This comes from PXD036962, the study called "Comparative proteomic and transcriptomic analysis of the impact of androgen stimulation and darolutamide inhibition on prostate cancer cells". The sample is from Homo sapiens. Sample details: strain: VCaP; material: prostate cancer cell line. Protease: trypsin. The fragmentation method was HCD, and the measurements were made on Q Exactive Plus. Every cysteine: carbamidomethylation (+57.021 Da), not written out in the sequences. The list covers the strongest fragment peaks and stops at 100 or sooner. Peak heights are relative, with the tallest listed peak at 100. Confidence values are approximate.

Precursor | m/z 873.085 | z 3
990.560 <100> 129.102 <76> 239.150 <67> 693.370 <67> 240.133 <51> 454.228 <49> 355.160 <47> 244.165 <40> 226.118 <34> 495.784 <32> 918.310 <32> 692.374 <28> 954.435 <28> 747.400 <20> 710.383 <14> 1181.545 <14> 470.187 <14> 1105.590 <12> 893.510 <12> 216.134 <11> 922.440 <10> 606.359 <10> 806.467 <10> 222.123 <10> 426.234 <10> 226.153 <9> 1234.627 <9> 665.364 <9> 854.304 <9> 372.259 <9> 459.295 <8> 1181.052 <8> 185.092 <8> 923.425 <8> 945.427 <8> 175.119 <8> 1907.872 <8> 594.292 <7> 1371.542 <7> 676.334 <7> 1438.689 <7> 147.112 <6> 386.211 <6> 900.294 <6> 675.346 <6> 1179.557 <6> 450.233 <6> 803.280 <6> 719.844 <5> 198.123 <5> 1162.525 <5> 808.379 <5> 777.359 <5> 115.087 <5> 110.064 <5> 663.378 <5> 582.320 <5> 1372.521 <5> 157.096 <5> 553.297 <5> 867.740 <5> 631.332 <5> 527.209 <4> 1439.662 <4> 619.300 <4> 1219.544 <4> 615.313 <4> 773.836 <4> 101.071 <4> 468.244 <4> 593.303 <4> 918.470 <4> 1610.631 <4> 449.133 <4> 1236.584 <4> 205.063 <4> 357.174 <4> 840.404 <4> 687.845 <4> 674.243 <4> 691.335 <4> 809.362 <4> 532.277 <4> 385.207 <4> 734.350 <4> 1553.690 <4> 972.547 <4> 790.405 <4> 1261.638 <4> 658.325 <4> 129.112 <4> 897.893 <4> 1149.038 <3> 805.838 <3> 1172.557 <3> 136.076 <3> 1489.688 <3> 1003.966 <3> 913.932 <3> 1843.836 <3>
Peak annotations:
101.07	a1
129.10	y1-H2O
147.11	y1
157.10	PS-CO internal
185.09	PS internal
198.12	PQ-CO internal
205.06	GM(ox) internal
216.13	SK internal
226.12	PQ internal
226.15	y2-H2O
239.15	b2-H2O
240.13	b2-NH3
244.17	y2
355.16	PQE internal
357.17	QEV internal
372.26	y3
385.21	PSIS internal
449.13	EN(deam)GM(ox) internal
450.23	SFSK internal
454.23	PQEV internal
459.30	y4
468.24	b8++
470.19	PQEN(deam) internal
495.78	y9++
527.21	PQEN(deam)G internal
532.28	PSISF internal
553.30	y10++
593.30	b5-H2O
594.29	b5-NH3
606.36	y5
674.24	PQEN(deam)GM(ox) internal
687.85	y13-CH4SO++
691.34	y12++
692.37	b6-H2O
710.38	b6
719.84	y13++
777.36	y14++
790.41	b7-NH3
805.84	b14-NH3++
806.47	y7
893.51	y8
918.47	b8-NH3
922.44	y17-CH4SO++
945.43	y17-H2O++
954.44	y17++
972.55	y9-H2O
990.56	y9
1003.97	y18++
1105.59	y10
1162.53	b10-NH3
1179.56	b10
1181.05	y21++
1181.55	y21++ M+1
1219.54	b11-NH3
1234.63	y11
1236.58	b11
1438.69	y13
1553.69	y14
1907.87	y17
Call: QKPQEVPQEN(deam)GM(ox)EDPSISFSKPK
Est. probability: 99%
Chemical formula: C112H177N29O41S
Monoisotopic mass: 2616.2377 Da
Cleavages seen: 17 of 22
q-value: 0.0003
Source protein: Nucleolar protein 56 (NOP56, O00567)
Residues: 485-507
Taxon: Homo sapiens